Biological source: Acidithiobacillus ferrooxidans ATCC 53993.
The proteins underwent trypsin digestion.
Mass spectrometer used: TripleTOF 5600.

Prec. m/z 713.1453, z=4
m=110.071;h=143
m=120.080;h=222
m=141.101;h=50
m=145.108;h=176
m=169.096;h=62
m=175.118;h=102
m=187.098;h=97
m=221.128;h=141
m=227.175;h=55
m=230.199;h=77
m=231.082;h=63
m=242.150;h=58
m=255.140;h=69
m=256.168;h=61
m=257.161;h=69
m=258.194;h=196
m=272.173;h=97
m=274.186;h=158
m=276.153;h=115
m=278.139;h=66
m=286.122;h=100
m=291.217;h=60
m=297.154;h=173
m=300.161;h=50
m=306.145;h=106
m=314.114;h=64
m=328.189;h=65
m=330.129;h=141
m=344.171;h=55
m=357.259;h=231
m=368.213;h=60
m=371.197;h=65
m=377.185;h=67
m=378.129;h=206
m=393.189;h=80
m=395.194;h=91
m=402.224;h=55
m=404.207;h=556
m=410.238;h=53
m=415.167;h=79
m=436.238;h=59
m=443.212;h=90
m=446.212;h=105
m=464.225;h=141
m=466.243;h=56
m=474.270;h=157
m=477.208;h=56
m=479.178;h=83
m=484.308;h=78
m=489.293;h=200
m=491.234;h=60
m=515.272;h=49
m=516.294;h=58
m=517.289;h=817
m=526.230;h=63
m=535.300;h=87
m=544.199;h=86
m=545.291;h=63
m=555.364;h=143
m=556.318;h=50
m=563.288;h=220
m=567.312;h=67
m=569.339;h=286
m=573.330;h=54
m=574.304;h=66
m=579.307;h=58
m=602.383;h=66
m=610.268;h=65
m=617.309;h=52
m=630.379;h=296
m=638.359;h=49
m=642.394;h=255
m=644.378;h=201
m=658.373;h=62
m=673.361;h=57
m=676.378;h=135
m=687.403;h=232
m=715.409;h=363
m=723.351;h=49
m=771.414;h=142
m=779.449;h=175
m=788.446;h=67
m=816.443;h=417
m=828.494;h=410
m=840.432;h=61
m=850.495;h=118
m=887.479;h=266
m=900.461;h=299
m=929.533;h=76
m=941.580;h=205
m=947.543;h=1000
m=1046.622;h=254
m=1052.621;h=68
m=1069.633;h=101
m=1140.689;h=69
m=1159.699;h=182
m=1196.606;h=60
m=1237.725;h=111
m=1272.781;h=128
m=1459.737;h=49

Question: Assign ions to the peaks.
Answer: y1 = 175.118, y2 = 272.173, y5 = 555.364, y6 = 642.394, y7 = 779.449, y8 = 850.495, y9 = 947.543, y9++ = 474.270, y10 = 1046.622, y11 = 1159.699, y12 = 1272.781, b1 = 276.153, b2 = 404.207, b3 = 517.289, b4 = 630.379, b5 = 687.403, b6 = 816.443, b7 = 887.479, y9-H2O = 929.533, a3 = 489.293, a4 = 602.383, a6 = 788.446, PA-CO internal = 141.101, PA internal = 169.096, LI internal = 227.175, QL internal = 242.150, DVL internal = 328.189, DDV internal = 330.129, FDD internal = 378.129, PAHS internal = 393.189, DDVL internal = 443.212, PAHSA internal = 464.225, TFDD internal = 479.178, immonium H = 110.071, immonium F = 120.080, intact tag = 145.108

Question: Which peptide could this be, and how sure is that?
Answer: [+144.1021]-MQLIGEALTFDDVLLVPAHSAVLPR (very high)

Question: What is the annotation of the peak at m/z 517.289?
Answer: The peak at m/z 517.289 belongs to b3, i.e. the first 3 residues (MQL), charge 1+.

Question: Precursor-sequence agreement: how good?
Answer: Error in ppm: -4.3 (calculated m/z 713.1483).

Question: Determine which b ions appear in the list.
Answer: b1, b2, b3, b4, b5, b6 and b7.

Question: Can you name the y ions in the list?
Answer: y1, y2, y5, y6, y7, y8, y9, y10, y11 and y12.